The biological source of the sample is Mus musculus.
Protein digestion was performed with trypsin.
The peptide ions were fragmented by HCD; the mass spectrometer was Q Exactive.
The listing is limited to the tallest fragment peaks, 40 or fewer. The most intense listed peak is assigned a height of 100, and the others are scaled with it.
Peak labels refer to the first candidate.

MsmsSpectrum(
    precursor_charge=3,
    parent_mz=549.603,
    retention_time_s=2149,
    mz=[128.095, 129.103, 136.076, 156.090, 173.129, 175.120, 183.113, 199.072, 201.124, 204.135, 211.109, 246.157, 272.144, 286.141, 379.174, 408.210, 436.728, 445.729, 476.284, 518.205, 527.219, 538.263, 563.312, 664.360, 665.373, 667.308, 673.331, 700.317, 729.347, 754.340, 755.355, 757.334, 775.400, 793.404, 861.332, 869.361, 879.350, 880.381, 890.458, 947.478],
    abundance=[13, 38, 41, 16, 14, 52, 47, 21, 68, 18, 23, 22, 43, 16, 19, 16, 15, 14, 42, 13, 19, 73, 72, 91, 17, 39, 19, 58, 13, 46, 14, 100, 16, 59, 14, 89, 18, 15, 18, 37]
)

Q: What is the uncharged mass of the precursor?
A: The expression (m/z − 1.00728) × 3 evaluates to 1645.787 Da.

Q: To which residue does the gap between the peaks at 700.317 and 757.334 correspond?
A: Measured gap 57.017 versus residue mass 57.021: a match to glycine (G).

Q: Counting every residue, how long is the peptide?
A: A total of 14 residues.

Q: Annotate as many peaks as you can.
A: 136.076 imm. Y; 173.129 internal SL-CO; 175.120 y1+; 183.113 internal SL-H2O; 201.124 internal SL; 286.141 b4++; 379.174 b6++; 408.210 b3+; 436.728 y8-H2O++; 445.729 y8++; 476.284 y4+; 563.312 y5+; 664.360 y6+; 700.317 b5+; 729.347 a6+; 757.334 b6+; 775.400 y7-H2O+; 793.404 y7+; 890.458 y8+; 947.478 y9+

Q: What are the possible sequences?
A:
* RHNYEGPETSTSLR (confidence 0.99)